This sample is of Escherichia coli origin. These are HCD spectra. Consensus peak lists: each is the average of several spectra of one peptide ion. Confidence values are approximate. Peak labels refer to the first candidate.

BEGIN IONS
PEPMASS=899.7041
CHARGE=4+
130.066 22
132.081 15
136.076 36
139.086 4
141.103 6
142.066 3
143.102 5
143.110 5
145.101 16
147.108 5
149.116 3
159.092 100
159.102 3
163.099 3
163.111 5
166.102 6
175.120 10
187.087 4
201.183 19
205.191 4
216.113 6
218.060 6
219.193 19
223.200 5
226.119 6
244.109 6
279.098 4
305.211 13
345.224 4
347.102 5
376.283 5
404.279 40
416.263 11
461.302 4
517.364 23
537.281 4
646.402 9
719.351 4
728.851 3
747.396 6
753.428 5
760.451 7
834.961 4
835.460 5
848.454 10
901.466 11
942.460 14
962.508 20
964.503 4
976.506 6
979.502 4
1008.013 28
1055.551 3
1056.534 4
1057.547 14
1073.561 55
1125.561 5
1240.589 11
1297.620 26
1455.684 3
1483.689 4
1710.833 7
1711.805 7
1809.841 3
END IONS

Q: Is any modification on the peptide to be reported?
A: Yes, this peptide carries an iTRAQ 8-plex tag on the N-terminus, carbamidomethylation on C13 and an iTRAQ 8-plex tag on K16.

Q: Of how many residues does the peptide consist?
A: 26 residues in total.

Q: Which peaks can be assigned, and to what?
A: 136.076 is immonium Y; 159.092 is immonium W; 175.120 is y(1); 216.113 is GW-CO internal; 218.060 is GC[Carbamidomethyl] internal; 226.119 is PQ internal; 244.109 is GW internal; 279.098 is DY internal; 305.211 is intact tag; 345.224 is y(3); 347.102 is GC[Carbamidomethyl]E internal; 376.283 is a(1); 404.279 is b(1); 416.263 is y(4); 517.364 is b(2); 537.281 is y(10)(2+); 646.402 is b(3); 747.396 is y(7); 753.428 is y(11)(2+); 760.451 is b(4); 834.961 is y(12)(2+); 835.460 is y(12)(2+) iso1; 848.454 is y(8); 962.508 is b(6); 976.506 is y(9); 979.502 is y(14)(2+); 1008.013 is y(15)(2+); 1055.551 is y(10)-H2O; 1056.534 is y(10)-NH3; 1057.547 is y(16)(2+); 1073.561 is y(10); 1125.561 is b(7)

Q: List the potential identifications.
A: [iTRAQ8plex]-VIENSDYNGWVGC[Carbamidomethyl]EYK[iTRAQ8plex]PQTTTEAGLR
Est. probability: 0.99
Could also be: none in contention

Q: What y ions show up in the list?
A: y1, y3, y4, y7, y8, y9, y10, y11, y12, y14, y15 and y16.

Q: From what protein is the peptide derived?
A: Hydroxypyruvate isomerase (hyi, P30147), residues 227 to 252.

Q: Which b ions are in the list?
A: b1, b2, b3, b4, b6 and b7.

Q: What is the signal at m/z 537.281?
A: What appears at m/z 537.281 is y(10)(2+), namely the last 10 residues (PQTTTEAGLR), charge 2+.